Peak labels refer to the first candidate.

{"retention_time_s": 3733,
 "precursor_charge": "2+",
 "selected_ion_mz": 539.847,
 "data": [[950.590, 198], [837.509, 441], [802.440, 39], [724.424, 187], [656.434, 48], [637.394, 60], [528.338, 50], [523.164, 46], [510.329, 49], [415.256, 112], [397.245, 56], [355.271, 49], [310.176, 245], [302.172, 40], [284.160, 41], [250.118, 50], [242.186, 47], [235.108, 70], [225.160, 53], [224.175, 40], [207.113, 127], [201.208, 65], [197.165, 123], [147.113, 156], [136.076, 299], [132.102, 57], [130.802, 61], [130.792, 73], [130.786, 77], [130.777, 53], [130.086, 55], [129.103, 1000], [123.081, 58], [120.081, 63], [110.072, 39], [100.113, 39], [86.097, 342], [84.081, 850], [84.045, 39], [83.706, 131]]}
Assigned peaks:
ion	m/z
y1	147.113
y2	310.176
y5	637.394
y6	724.424
y7	837.509
y8	950.590
b2	242.186
b3	355.271
b6	656.434
y1-H2O	129.103
y1-NH3	130.086
b2-H2O	224.175
b2-NH3	225.160
IST-H2O internal	284.160
IST internal	302.172
LIST internal	415.256
imm K-NH3	84.081
imm L/I	86.097
imm Y	136.076
Best match: KLISTLIYK
Estimated confidence: 99%
Modifications: none
Elemental formula: C52H91N11O13
Monoisotopic mass: 1077.6798 Da
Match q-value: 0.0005
Protein: Exportin-1 (XPO1, O14980)
Protein's organism: Homo sapiens
Order not fixed by the main ion series: T5-L6

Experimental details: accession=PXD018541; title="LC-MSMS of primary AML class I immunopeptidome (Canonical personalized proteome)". Organism: Homo sapiens. Conditions of this sample: material: leukemic blasts; clinical group: acute myeloid leukemia; extract: MHC class I peptides. No protease was added before measurement. Acquisition instrument: Q Exactive HF.